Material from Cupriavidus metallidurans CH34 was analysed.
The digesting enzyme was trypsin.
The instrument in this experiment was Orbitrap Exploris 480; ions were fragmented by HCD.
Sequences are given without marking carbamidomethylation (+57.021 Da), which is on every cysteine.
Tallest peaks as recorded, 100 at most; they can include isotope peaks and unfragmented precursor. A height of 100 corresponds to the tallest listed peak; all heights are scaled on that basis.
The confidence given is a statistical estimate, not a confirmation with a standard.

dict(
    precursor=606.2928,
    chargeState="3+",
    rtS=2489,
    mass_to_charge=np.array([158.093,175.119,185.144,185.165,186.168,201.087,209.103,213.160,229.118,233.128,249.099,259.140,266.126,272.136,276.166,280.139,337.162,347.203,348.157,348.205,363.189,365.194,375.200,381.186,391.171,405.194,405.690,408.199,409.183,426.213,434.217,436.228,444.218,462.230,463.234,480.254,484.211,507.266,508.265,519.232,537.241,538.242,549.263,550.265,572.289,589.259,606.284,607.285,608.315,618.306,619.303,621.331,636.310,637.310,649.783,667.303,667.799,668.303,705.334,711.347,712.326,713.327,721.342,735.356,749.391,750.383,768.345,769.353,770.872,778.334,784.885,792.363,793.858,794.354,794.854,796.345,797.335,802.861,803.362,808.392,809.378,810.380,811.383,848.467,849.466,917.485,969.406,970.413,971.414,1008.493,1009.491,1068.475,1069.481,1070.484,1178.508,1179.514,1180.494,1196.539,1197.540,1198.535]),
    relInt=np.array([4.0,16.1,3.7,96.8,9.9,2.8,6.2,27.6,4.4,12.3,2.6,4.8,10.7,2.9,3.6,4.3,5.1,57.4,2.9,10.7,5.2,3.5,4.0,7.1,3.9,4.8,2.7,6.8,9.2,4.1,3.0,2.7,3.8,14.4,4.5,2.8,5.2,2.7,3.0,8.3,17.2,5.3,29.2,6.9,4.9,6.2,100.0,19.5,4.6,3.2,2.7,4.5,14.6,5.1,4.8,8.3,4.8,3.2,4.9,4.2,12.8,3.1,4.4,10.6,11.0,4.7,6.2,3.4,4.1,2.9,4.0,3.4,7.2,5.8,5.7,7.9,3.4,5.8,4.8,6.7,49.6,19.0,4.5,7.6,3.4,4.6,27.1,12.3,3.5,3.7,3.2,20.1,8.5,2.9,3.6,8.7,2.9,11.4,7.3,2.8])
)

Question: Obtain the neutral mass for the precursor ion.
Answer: Evaluating 3 × (m/z − 1.00728) gives 1815.857 Da.

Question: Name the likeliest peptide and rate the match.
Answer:
* LVEAAHQVCPYSN(+0.98)ATR: firm, 99%

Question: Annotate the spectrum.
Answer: 158.093 y1-NH3 | 175.119 y1 | 185.165 a2 | 186.168 a2 iso1 | 201.087 internal EA | 209.103 internal AH | 213.160 b2 | 229.118 internal VE | 259.140 y2-NH3 | 266.126 y5-H2O++ | 276.166 y2 | 280.139 internal AAH | 337.162 internal AHQ | 347.203 y3 | 348.157 y6-NH3++ | 348.205 y3 iso1 | 365.194 internal HQV | 375.200 b7++ | 405.194 y7++ | 408.199 internal AAHQ | 409.183 internal EAAH | 436.228 internal AHQV | 444.218 y4-H2O | 462.230 y4 | 463.234 y4 iso1 | 549.263 y5 | 550.265 y5 iso1 | 621.331 b6 | 667.303 y11++ | 667.799 y11++ iso1 | 668.303 y11++ iso2 | 712.326 y6 | 713.327 y6 iso1 | 749.391 b7 | 793.858 y14-H2O++ | 794.354 y14-H2O++ iso1 | 794.854 y14-H2O++ iso2 | 802.861 y14++ | 803.362 y14++ iso1 | 809.378 y7 | 810.380 y7 iso1 | 811.383 y7 iso2 | 848.467 b8 | 849.466 b8 iso1 | 969.406 y8 | 970.413 y8 iso1 | 971.414 y8 iso2 | 1008.493 b9 | 1009.491 b9 iso1 | 1068.475 y9 | 1069.481 y9 iso1 | 1070.484 y9 iso2 | 1179.514 y10-NH3 | 1196.539 y10 | 1197.540 y10 iso1 | 1198.535 y10 iso2

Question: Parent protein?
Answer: Organic hydroperoxide resistance protein OhrB, 0smC family (ohrB, Q1LH86), residues 115 to 130.

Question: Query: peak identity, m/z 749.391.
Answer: The ion observed at m/z 749.391 is b7. It represents the first 7 residues (LVEAAHQ), charge 1+.